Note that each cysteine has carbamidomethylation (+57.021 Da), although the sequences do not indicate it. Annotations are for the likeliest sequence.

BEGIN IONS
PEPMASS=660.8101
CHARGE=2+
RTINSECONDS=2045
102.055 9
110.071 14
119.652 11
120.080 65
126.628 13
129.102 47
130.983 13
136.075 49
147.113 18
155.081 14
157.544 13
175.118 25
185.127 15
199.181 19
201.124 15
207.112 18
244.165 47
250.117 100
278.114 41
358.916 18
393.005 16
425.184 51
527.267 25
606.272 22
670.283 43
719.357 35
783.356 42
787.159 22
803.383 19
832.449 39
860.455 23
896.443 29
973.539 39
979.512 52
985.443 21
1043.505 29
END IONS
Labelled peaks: y1 (147.113), y6 (670.283), y7 (783.356), y8 (896.443), y9 (1043.505), b2 (278.114), b3 (425.184), y1-H2O (129.102), y6-CH4SO (606.272), y7-CH4SO (719.357), y8-CH4SO (832.449), y9-CH4SO (979.512), a2 (250.117), int(LS) (201.124), imm. F (120.080), imm. Y (136.075)
Assignment: NYFLLSSSM(ox)DK (99%)
Formula: C58H89N13O20S | Monoisotopic mass: 1319.6068 Da | Mass error: -0.8 ppm | Explained intensity: 63% | Backbone bonds with an ion: 5 of 10 | From protein: WD repeat-containing protein 44 (WDR44, Q5JSH3) | Order not shown by the fragments: N1-Y2, S6-D10

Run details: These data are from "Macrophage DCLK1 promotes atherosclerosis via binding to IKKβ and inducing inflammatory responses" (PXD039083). The analysed material came from Homo sapiens. Enzyme: trypsin. For these measurements the instrument was Q Exactive Plus and fragmentation was done by HCD.